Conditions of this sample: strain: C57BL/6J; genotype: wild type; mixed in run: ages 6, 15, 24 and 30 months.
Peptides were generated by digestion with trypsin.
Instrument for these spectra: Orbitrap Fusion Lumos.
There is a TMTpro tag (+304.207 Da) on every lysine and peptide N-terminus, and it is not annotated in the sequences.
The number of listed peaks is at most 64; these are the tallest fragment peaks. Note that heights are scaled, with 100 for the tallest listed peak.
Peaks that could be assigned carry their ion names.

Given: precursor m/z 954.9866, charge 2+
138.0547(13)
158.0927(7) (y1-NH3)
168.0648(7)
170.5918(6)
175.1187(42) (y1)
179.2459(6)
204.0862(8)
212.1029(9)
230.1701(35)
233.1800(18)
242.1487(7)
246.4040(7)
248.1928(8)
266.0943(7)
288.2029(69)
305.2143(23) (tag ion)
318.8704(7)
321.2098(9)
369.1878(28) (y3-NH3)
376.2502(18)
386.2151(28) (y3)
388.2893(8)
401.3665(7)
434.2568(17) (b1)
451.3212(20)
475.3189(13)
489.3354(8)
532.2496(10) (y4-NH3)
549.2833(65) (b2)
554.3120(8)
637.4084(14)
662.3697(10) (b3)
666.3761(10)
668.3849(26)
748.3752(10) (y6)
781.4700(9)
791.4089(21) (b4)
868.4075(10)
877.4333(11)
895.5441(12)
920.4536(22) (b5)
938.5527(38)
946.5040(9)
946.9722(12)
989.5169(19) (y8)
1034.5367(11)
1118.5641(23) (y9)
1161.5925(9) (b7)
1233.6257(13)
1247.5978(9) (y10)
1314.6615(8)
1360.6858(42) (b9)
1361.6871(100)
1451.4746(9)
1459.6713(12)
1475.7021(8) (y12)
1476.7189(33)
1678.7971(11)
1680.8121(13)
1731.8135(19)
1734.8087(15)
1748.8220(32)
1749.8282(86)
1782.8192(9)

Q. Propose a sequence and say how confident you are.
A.
#1 EDLEELQAQYPNR (prob. 0.99)

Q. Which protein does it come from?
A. NADH-cytochrome b5 reductase 1 (Cyb5r1, Q9DB73), residues 224 to 236.

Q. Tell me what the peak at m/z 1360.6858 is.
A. The signal at m/z 1360.6858 is annotated b9: the first 9 residues (EDLEELQAQ), charge 1+.

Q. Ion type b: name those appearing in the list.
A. b1, b2, b3, b4, b5, b7 and b9.

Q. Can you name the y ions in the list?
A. y1, y3, y6, y8, y9, y10 and y12.